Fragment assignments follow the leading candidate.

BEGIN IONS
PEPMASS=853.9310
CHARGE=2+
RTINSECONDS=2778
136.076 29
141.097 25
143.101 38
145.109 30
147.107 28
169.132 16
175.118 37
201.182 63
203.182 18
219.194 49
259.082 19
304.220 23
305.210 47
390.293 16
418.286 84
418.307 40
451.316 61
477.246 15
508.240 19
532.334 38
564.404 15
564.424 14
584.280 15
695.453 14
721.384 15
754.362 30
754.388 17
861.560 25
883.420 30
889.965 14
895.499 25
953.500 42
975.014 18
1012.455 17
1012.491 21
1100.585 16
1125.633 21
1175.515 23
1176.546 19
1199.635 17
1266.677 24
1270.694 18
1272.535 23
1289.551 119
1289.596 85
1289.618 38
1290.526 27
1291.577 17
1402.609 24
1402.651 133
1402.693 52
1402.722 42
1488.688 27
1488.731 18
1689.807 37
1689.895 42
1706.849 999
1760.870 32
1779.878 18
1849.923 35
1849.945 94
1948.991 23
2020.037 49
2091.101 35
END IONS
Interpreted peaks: 1706.849 = parent, 1289.551 = y10, 305.210 = tag ion, 953.500 = b5, 532.334 = b2, 175.118 = y1, 883.420 = y7, 754.362 = y6, 136.076 = imm. Y, 1272.535 = y10-17, 1175.515 = y9, 508.240 = y4, 1199.635 = b7, 1012.455 = y8
What it could be:
* (+304.21)-INYEEFVAMMR - probable
PTMs: an iTRAQ 8-plex tag on the N-terminus | Molecular formula: C69[13C]7H119N18[15N]O21S2 | Monoisotopic mass: 1705.8475 Da | Explained intensity: 47% | Backbone bonds with an ion: 7 of 10 | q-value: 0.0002

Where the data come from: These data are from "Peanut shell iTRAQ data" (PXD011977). The sample was taken from Arachis hypogaea. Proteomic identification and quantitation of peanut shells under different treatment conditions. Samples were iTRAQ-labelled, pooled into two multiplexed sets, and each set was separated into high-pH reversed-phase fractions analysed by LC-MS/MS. Conditions of this sample: run type: fraction series; material: shell; extract: high-pH reversed-phase peptide fraction; itraq channels: mixed treatment conditions. Digestion of the proteins employed trypsin. Note that the instrument was TripleTOF 5600.